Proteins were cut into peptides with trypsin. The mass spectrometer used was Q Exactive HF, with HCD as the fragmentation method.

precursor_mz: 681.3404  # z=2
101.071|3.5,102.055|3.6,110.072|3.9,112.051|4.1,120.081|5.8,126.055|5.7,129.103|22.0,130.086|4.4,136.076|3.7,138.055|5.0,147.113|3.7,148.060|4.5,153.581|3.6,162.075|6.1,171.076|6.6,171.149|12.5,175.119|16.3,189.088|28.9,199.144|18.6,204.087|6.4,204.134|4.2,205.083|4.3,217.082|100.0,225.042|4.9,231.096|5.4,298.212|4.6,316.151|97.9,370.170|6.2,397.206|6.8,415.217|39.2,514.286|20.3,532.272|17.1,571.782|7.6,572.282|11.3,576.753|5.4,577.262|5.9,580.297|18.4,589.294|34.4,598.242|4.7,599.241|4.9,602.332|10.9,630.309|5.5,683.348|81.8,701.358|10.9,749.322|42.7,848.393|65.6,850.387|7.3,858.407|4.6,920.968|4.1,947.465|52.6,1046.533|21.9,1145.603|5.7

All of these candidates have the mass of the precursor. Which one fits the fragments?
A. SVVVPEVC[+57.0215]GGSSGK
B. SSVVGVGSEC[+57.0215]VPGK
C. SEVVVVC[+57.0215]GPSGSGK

C, peptide SEVVVVC[+57.0215]GPSGSGK. Matching b and y ions: 2 for A, 2 for B and 13 for C.

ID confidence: near certain, 99%
Fragment annotation: E immonium (102.055), y1-H2O (129.103), y1-NH3 (130.086), y1 (147.113), internal-VV-CO (171.149), a2 (189.088), internal-VV (199.144), y2 (204.134), b2 (217.082), internal-VVV (298.212), b3 (316.151), b4-H2O (397.206), b4 (415.217), b5 (514.286), y6 (532.272), y7 (589.294), y8 (749.322), y9 (848.393), y10 (947.465), y11 (1046.533), y12 (1145.603)